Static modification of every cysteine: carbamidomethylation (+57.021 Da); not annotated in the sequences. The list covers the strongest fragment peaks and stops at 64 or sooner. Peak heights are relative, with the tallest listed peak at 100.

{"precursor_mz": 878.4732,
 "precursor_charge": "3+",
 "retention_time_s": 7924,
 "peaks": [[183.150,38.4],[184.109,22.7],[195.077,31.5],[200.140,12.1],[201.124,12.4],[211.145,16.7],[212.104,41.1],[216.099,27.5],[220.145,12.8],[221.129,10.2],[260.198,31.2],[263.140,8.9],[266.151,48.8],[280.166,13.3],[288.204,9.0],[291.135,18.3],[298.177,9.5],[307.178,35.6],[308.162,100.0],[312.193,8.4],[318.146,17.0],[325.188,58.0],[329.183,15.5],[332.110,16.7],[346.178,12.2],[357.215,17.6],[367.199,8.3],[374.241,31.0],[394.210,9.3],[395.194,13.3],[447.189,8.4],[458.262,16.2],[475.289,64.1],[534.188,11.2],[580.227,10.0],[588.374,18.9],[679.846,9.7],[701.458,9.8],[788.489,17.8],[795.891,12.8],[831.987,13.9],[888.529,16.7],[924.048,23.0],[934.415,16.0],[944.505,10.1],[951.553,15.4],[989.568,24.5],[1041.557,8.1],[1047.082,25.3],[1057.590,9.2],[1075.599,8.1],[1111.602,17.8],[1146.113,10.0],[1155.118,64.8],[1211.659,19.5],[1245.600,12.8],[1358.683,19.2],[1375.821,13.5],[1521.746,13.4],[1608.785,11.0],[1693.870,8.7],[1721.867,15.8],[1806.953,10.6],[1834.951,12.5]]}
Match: NPLSEDMAIMRPTLLYSLITNIK [99%]
Modified residues: none
Elemental formula: C117H197N29O35S2
Precursor mass error: +0.4 ppm
Share of listed intensity explained: 72%
Organism: Fusobacterium nucleatum
Neutral mass: 2632.398 Da
Stretches of unproven order: N1-P2, M10-R11, P12-L15, I22-K23
Explained peaks: 308.162 = b3-NH3, 1155.118 = y20++, 475.289 = y4, 325.188 = b3, 212.104 = b2, 183.150 = int. PL-CO, 307.178 = b3-H2O, 195.077 = b2-NH3, 260.198 = y2, 374.241 = y3, 216.099 = int. TN, 1047.082 = y18++, 989.568 = y17++, 924.048 = y16++, 184.109 = a2, 1211.659 = y21++, 588.374 = y5, 788.489 = y7, 1111.602 = y19++, 357.215 = y3-NH3, 888.529 = y15++, 211.145 = int. PL, 332.110 = int. SED, 458.262 = y4-NH3, 329.183 = int. ITN, 951.553 = y8, 831.987 = y14++, 1375.821 = y12, 280.166 = int. PLS-H2O, 395.194 = b4-NH3, 201.124 = int. LS, 1146.113 = y20-H2O++, 701.458 = y6, 298.177 = int. PLS, 394.210 = b4-H2O, 312.193 = int. PTL

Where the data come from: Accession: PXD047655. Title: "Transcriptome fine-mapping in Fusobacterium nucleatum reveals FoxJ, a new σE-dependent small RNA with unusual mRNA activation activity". The biological material was derived from Fusobacterium nucleatum subsp. nucleatum ATCC 23726. The sample: strain: ATCC 23726; material: cells; genome: NZ_CP028109.1. Cleavage enzyme: trypsin. Data were collected with HCD fragmentation on Orbitrap Fusion.